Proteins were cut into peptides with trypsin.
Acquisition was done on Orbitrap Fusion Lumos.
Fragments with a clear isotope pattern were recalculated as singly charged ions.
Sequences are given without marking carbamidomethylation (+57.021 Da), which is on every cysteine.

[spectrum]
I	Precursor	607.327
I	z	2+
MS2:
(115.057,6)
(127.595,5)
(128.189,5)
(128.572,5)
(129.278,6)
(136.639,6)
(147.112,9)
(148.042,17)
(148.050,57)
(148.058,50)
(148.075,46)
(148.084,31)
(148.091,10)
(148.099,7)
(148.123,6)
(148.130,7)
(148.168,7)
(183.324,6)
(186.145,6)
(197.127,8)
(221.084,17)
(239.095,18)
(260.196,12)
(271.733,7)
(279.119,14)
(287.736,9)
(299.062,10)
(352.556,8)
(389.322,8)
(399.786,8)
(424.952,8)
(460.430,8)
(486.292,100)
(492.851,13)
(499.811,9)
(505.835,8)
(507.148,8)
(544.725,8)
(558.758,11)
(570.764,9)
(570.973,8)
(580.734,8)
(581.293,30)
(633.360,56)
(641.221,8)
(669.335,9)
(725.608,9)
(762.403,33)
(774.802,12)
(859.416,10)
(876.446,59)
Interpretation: (pyro)-QLLNEFPELK
Estimated confidence: firm, 99%
Mods: cyclisation to pyroglutamate on the N-terminus | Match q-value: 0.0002 | Neutral mass: 1212.639 Da | Order not fixed by the main ion series: Q1-L3, P7-E8
Peaks accounted for:
* 147.112 = y1
* 197.127 = a2
* 260.196 = y2
* 486.292 = y4
* 581.293 = b5
* 633.360 = y5
* 762.403 = y6
* 859.416 = y7-17
* 876.446 = y7